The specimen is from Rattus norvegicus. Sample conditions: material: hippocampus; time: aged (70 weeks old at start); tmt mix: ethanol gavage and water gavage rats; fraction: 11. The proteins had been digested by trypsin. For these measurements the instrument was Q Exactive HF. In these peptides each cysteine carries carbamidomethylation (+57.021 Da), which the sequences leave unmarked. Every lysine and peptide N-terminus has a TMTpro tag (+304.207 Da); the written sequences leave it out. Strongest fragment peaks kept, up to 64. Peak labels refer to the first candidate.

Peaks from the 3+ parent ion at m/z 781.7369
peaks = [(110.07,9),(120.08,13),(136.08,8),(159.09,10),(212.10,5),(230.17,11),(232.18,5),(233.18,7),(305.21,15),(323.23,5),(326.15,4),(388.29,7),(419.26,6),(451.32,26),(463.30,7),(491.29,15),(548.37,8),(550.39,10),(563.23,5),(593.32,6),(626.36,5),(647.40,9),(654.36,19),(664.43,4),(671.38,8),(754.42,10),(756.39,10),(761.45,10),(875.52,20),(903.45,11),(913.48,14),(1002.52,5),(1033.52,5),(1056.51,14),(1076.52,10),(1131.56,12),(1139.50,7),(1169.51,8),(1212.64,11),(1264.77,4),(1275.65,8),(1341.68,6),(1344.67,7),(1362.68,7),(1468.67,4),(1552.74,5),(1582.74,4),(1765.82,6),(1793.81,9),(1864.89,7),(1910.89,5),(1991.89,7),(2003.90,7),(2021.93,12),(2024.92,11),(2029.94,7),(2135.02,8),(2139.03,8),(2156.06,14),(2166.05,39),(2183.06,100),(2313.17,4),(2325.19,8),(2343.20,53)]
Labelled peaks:
451.32	y1
550.39	y2
664.43	y3
875.52	y5
1341.68	y8
419.26	b1
593.32	b3
756.39	b4
903.45	b5
1002.52	b6
1169.51	b7
1468.67	b9
1793.81	b12
647.40	y3-17
761.45	y4-17
1765.82	a12
2343.20	parent
326.15	internal PNN
120.08	imm. F
136.08	imm. Y
159.09	imm. W
305.21	intact tag
Top candidate: NSSYFVEWIPNNVK + a calcium ion in place of two protons (+37.947 Da) (site open)
Est. probability: 90%
Next best: none close